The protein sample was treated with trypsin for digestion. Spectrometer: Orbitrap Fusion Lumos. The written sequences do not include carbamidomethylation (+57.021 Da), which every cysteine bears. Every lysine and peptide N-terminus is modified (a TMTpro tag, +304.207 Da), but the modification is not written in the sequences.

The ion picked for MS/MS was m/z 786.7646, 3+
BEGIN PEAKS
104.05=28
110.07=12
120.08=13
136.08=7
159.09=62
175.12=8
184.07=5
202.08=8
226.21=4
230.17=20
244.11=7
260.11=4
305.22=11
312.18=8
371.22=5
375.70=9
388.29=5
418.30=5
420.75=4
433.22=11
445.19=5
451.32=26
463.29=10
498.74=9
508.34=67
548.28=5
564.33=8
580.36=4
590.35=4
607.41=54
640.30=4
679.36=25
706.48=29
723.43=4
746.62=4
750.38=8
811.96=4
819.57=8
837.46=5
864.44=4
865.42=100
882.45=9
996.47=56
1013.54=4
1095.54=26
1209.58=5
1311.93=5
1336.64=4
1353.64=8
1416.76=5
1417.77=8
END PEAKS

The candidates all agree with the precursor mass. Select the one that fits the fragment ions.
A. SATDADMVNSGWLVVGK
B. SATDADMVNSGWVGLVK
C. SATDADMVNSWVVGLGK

Which one? A, SATDADMVNSGWLVVGK. Per candidate, the matched b and y ions number 13 for A, 11 for B and 10 for C.

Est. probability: 0.99
What each peak is: 104.05: immonium M, 159.09: immonium W, 184.07: internal-NS-H2O, 202.08: internal-NS, 244.11: internal-GW, 305.22: intact tag, 445.19: internal-NSGW, 451.32: y(1), 463.29: b(2), 508.34: y(2), 564.33: b(3), 607.41: y(3), 679.36: b(4), 706.48: y(4), 819.57: y(5), 865.42: b(6), 996.47: b(7), 1095.54: b(8), 1209.58: b(9), 1353.64: b(11)